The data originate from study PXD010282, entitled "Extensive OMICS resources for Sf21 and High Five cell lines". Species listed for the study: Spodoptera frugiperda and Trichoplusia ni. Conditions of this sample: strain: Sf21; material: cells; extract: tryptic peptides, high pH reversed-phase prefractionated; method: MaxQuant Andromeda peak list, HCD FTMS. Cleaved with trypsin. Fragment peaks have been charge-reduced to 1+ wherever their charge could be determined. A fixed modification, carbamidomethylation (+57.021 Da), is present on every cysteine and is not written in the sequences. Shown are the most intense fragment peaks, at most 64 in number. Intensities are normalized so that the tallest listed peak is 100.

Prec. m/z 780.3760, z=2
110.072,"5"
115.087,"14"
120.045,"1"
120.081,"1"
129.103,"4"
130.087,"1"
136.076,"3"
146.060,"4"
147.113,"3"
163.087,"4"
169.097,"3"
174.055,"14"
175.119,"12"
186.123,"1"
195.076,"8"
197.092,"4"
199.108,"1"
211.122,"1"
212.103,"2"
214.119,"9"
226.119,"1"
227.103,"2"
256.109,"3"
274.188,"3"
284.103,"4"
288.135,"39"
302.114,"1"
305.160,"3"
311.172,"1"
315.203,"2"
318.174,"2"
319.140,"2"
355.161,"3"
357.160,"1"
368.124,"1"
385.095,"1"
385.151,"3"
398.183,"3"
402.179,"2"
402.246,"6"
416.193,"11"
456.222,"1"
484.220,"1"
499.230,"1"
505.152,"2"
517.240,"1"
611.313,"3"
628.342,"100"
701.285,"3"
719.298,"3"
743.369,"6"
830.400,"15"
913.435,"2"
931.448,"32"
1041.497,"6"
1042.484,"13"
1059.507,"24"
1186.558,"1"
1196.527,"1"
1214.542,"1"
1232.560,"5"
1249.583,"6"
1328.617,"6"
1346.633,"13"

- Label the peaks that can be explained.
  175.119,y1
186.123,a2
197.092,b2-NH3
199.108,internal PE-CO
212.103,internal NP
214.119,b2
227.103,internal PE
274.188,y2
288.135,internal PW[Trp->Kynurenin]
311.172,b3
319.140,internal W[Trp->Kynurenin]Q
355.161,internal PEQ
402.179,internal NPW[Trp->Kynurenin]
402.246,y3
416.193,internal PW[Trp->Kynurenin]Q
484.220,b4-NH3
517.240,internal PW[Trp->Kynurenin]QT
611.313,y5-NH3
628.342,y5
719.298,internal PW[Trp->Kynurenin]QTSD
743.369,y6
830.400,y7
913.435,y8-H2O
931.448,y8
1041.497,y9-H2O
1042.484,y9-NH3
1059.507,y9
1232.560,y10-NH3
1249.583,y10
1328.617,y11-H2O
1346.633,y11

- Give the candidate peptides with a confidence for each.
  VNPW[Trp->Kynurenin]QTSDPEQVR (prob. 90%)

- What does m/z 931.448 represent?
  m/z 931.448: y8, the last 8 residues (TSDPEQVR), charge 1+.

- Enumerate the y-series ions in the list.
  y1, y2, y3, y5, y6, y7, y8, y9, y10 and y11.

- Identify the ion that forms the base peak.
  m/z 628.342 is labelled y5, which refers to the last 5 residues (PEQVR), charge 1+.